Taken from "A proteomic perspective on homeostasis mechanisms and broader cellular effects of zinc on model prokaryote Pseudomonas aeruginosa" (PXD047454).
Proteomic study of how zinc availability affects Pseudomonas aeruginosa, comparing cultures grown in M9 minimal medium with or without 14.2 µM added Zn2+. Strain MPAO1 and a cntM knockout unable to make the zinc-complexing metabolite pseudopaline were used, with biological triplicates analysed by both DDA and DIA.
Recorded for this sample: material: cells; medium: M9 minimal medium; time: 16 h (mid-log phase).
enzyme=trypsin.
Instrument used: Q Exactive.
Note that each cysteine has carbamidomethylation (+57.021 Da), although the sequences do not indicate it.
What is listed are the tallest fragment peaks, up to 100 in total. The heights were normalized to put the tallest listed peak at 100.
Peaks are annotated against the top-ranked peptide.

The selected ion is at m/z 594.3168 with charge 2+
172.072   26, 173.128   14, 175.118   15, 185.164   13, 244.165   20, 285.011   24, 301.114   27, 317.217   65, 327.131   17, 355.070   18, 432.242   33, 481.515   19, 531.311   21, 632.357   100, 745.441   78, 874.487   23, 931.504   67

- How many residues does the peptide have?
  Its length is 12 residues.

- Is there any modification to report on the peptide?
  None to report.

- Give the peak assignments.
  632.357 → y(6)+
745.441 → y(7)+
931.504 → y(9)+
317.217 → y(3)+
432.242 → y(4)+
301.114 → internal NGE
172.072 → internal NG
874.487 → y(8)+
531.311 → y(5)+

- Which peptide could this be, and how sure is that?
  AANGEITVDGLK
Estimated probability: 99%

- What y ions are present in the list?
  y3, y4, y5, y6, y7, y8 and y9.

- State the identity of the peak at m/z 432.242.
  m/z 432.242: y(4)+, the last 4 residues (DGLK), charge 1+.